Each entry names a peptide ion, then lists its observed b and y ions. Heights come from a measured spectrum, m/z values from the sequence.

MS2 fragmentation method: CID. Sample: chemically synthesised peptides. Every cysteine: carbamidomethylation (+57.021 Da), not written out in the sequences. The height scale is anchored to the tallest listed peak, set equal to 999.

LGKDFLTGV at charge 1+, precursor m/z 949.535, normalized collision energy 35
[299.208,20] <b3+>
[414.235,120] <b4+>
[536.308,30] <y5+>
[561.303,270] <b5+>
[651.335,10] <y6+>
[674.387,999] <b6+>
[775.435,989] <b7+>
[779.430,180] <y7+>
[832.456,390] <b8+>
[836.451,40] <y8+>

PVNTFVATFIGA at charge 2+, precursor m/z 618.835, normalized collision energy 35
[260.160,43] <y3+>
[311.171,22] <b3+>
[407.229,293] <y4+>
[412.219,33] <b4+>
[508.277,478] <y5+>
[559.287,152] <b5+>
[579.314,923] <y6+>
[658.356,999] <b6+>
[678.382,196] <y7+>
[729.393,532] <b7+>
[825.451,33] <y8+>
[830.441,348] <b8+>
[977.509,206] <b9+>
[1090.593,130] <b10+>

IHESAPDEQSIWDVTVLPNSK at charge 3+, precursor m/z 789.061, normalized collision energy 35
[234.145,10] <y2+>
[348.188,10] <y3+>
[445.241,519] <y4+>
[504.225,10] <b9++>
[538.262,50] <b5+>
[558.325,500] <y5+>
[579.811,70] <y10++>
[604.283,40] <b11++>
[657.393,150] <y6+>
[679.869,30] <y12++>
[750.342,30] <b7+>
[754.836,160] <b13++>
[758.441,390] <y7+>
[804.370,180] <b14++>
[854.894,100] <b15++>
[857.509,90] <y8+>
[879.384,130] <b8+>
[904.429,599] <b16++>
[914.460,30] <y16++>
[960.971,999] <b17++>
[972.536,70] <y9+>
[1007.443,30] <b9+>
[1009.497,80] <b18++>
[1058.016,30] <y19++>
[1066.518,40] <b19++>
[1110.034,20] <b20++>
[1158.615,80] <y10+>
[1207.559,20] <b11+>

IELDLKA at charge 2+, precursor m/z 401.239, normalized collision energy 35
[243.134,678] <b2+>
[280.176,71] <y5++>
[331.234,250] <y3+>
[356.218,214] <b3+>
[446.261,107] <y4+>
[471.245,178] <b4+>
[559.345,999] <y5+>
[584.329,36] <b5+>
[688.388,143] <y6+>

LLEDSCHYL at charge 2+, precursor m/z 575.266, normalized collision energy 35
[227.175,243] <b2+>
[295.165,77] <y2+>
[296.631,26] <y4++>
[340.147,38] <y5++>
[356.218,64] <b3+>
[397.661,38] <y6++>
[428.187,128] <b7++>
[432.224,64] <y3+>
[462.182,230] <y7++>
[471.245,77] <b4+>
[509.719,218] <b8++>
[518.724,371] <y8++>
[558.277,999] <b5+>
[592.255,64] <y4+>
[679.287,102] <y5+>
[718.308,26] <b6+>
[794.314,269] <y6+>
[855.367,90] <b7+>
[923.356,730] <y7+>
[1018.430,51] <b8+>
[1036.440,38] <y8+>

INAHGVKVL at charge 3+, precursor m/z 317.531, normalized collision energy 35
[132.102,10] <y1+>
[218.619,50] <b4++>
[228.134,60] <b2+>
[231.170,10] <y2+>
[296.664,30] <b6++>
[299.171,40] <b3+>
[326.711,60] <y6++>
[362.229,370] <y7++>
[410.245,20] <b8++>
[419.251,999] <y8++>
[515.355,30] <y5+>